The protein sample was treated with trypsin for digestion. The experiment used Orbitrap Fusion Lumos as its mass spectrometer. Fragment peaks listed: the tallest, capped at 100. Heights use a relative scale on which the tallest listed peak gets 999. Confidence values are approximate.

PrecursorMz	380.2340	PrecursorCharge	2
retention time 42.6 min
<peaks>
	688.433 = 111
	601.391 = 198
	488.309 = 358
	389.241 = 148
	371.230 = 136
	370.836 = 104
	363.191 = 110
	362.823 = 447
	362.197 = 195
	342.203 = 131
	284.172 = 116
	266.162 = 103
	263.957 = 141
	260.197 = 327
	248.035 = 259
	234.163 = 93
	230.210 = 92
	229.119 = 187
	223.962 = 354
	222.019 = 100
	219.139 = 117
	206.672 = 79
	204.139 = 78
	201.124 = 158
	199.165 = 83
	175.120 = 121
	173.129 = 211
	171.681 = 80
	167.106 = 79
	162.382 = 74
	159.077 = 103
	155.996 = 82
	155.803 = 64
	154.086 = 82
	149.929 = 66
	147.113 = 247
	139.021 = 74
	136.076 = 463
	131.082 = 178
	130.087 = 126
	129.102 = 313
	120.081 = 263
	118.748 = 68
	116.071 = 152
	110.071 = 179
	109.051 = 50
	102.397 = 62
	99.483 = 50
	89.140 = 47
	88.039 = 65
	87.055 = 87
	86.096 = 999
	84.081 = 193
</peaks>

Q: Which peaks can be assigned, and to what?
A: {"y1 +K": 147.113, "y2 +L": 260.197, "y3 +E": 389.241, "y4 +V": 488.309, "y5 +I": 601.391, "b2 +AS": 159.077, "b4 +IV": 371.230, "y1-H2O": 129.102, "y1-NH3": 130.087, "a2": 131.082, "internal IVE": 342.203, "imm(K-NH3)": 84.081, "imm(L/I)": 86.096}

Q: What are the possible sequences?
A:
* ASIVELK: very likely, 95%